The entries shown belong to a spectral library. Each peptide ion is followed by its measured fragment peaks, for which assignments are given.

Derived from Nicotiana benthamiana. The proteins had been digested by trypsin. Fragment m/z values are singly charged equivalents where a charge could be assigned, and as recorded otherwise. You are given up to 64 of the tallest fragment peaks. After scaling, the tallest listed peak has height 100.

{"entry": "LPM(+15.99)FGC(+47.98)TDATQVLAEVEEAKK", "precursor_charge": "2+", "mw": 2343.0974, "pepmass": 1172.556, "peaks": [[123.081, 8], [129.102, 23, "y1-H2O"], [183.149, 5, "a2"], [200.139, 14, "internal-AK"], [211.144, 7, "b2"], [245.095, 12, "internal-PM(+15.99)"], [275.208, 20, "y2"], [295.110, 5, "internal-M(+15.99)F"], [329.181, 5, "internal-TQV"], [330.129, 4, "internal-EEA"], [346.244, 23, "y3"], [358.180, 6, "b3"], [392.165, 8, "internal-PM(+15.99)F"], [429.198, 9, "internal-AEVE"], [449.185, 12, "internal-PM(+15.99)FG"], [475.287, 32, "y4"], [492.227, 7], [505.248, 10, "b4"], [534.275, 9, "a5"], [541.314, 5], [562.269, 26, "b5"], [585.252, 5], [586.320, 8, "y5-H2O"], [604.330, 48, "y5"], [605.311, 48], [619.254, 9], [631.290, 6], [650.332, 4], [668.342, 6], [673.234, 4], [683.216, 6], [688.319, 4], [701.227, 19, "internal-PM(+15.99)FGC(+47.98)T"], [703.399, 59, "y6"], [704.132, 10], [713.264, 6, "b6"], [714.329, 11], [732.338, 38], [796.301, 8, "b7-H2O"], [814.311, 12, "b7"], [816.254, 11], [832.441, 62, "y7"], [847.331, 4], [870.459, 5], [887.291, 9], [900.388, 6], [903.478, 100, "y8"], [911.329, 4, "b8-H2O"], [929.338, 15, "b8"], [979.837, 4], [1000.374, 4, "b9"], [1016.563, 87, "y9"], [1051.482, 4], [1083.413, 8, "b10-H2O"], [1115.629, 34, "y10"], [1123.064, 8], [1141.057, 5], [1243.689, 31, "y11"], [1264.545, 6, "b12-CH4SO"], [1328.547, 13, "b12"], [1344.736, 40, "y12"], [1415.776, 25, "y13"], [1530.800, 32, "y14"], [1631.850, 12, "y15"]]}
Reliability: 90%

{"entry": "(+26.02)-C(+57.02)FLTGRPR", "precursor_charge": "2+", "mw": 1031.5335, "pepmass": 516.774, "peaks": [[102.055, 7], [111.044, 7], [112.087, 3, "imm(R-NH3)"], [120.081, 18, "imm(F)"], [125.060, 3], [129.102, 4], [130.086, 3], [131.070, 2], [133.086, 30], [136.076, 6], [147.113, 4], [151.096, 4], [155.070, 14], [157.133, 7], [159.059, 4, "a1"], [173.081, 3], [175.096, 3], [175.119, 10, "y1"], [177.112, 6], [185.128, 4], [191.118, 3], [199.071, 4], [199.096, 3], [215.118, 10], [216.098, 6], [217.082, 3], [219.113, 2], [226.082, 3], [239.149, 2], [243.113, 8], [243.122, 2], [244.093, 4], [255.145, 2, "y2-NH3"], [261.133, 3], [272.171, 9, "y2"], [305.159, 12], [306.127, 25, "a2"], [310.175, 5], [330.167, 3], [334.122, 15, "b2"], [401.214, 5], [419.211, 3, "a3"], [423.750, 3, "y7^2+"], [430.240, 2], [457.244, 3], [468.267, 5, "y4-NH3"], [472.288, 4], [485.294, 4, "y4"], [499.275, 25], [569.315, 15, "y5-NH3"], [585.303, 5], [586.341, 9, "y5"], [605.340, 10], [629.325, 5], [682.399, 13, "y6-NH3"], [699.426, 10, "y6"], [700.362, 9], [761.376, 3, "b6"], [789.392, 8], [847.430, 10], [876.438, 3], [941.531, 24], [1015.515, 5], [1032.540, 100, "p"]]}
Reliability: 90%